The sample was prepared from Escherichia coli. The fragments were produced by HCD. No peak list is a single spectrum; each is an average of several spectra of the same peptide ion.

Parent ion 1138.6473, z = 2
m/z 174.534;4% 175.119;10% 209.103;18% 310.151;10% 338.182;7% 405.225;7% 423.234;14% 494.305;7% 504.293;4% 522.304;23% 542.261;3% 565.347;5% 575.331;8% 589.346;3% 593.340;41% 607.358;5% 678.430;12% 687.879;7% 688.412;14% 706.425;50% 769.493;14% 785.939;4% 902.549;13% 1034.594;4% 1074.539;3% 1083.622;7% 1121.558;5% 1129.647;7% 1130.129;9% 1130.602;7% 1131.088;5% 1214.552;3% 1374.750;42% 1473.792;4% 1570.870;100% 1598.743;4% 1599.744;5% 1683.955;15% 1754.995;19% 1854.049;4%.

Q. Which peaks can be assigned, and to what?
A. 1570.870 y16, 706.425 b7, 1374.750 y14, 593.340 b6, 522.304 b5, 1754.995 y18, 209.103 b2, 1683.955 y17, 423.234 b4, 688.412 b7-H2O, 769.493 y7, 902.549 b9, 678.430 a7, 175.119 y1, 310.151 b3, 1130.129 parent-NH3²⁺, 575.331 b6-H2O, 1129.647 parent-H2O²⁺, 1083.622 y11, 494.305 a5, 405.225 b4-H2O, 687.879 y14²⁺, 565.347 a6, 1854.049 y19, 504.293 b5-H2O, 785.939 y16²⁺, 1034.594 y21²⁺

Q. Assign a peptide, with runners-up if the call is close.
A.
#1 HATLVALPVPGHGAGEPIGILTR, 99%

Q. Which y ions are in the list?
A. y1, y7, y11, y14, y16, y17, y18, y19 and y21.

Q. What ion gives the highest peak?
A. m/z 1570.870 is y16: the last 16 residues (PVPGHGAGEPIGILTR), charge 1+.

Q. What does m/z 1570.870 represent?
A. The ion y16 accounts for m/z 1570.870: the last 16 residues (PVPGHGAGEPIGILTR), charge 1+.